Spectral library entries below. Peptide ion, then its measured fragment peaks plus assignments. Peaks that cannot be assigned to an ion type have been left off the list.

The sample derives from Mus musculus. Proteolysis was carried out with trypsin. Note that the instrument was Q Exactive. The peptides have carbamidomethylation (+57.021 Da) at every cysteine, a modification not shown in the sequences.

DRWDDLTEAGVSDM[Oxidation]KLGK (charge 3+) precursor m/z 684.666
147.113|80 y1
157.097|69 int. GV
159.092|323 imm(W)
187.107|101 y2-NH3
204.135|140 y2
231.097|122 int. TE
397.706|247 y7++
442.700|129 b7-H2O++
451.706|170 b7++
475.756|115 y9++
507.223|186 b8-H2O++
543.240|114 b9-NH3++
573.246|156 b4
688.268|999 b5
707.376|112 y6
794.406|630 y7
801.358|643 b6
884.393|509 b7-H2O
902.404|313 b7
950.502|344 y9
1021.534|154 y10
1031.449|603 b8
1159.503|458 b10
Conf.: near certain, 99%